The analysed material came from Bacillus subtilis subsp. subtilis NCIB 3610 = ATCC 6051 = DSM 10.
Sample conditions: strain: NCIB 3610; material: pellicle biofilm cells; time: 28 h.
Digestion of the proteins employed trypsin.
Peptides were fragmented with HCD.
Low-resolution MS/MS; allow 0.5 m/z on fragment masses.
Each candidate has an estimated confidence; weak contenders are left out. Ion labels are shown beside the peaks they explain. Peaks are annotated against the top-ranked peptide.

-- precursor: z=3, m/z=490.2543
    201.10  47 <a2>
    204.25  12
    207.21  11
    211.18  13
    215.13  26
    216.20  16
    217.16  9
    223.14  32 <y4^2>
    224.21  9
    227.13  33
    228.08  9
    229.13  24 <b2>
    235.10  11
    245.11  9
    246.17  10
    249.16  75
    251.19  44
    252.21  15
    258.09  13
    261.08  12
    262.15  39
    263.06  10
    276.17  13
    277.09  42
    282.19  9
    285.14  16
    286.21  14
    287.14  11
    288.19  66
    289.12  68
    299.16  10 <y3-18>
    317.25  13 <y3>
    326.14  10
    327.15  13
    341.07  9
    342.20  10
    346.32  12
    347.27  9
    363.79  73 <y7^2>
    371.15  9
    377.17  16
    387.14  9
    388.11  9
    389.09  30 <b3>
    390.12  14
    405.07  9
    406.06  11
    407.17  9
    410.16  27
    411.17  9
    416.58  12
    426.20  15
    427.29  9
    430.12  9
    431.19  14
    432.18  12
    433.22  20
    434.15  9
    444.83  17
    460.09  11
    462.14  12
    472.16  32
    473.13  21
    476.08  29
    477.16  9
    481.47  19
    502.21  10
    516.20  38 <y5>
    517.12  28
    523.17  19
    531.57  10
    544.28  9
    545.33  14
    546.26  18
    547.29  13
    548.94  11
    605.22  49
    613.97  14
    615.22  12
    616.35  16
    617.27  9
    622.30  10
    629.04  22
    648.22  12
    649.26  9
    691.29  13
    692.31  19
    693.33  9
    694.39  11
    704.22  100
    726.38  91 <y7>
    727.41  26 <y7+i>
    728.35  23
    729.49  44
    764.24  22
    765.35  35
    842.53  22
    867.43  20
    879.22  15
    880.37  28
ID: DLC[+57.0215]QPEPLAQIGK (confidence 0.99)
Elemental formula: C63H105N17O21S
Precursor mass error: +1.3 ppm
Intensity explained: 19%
Bonds covered: 6 of 12
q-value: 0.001
Source protein: Dimodular nonribosomal peptide synthase (dhbF, P45745)
Organism: Bacillus subtilis
Precursor neutral mass: 1467.741 Da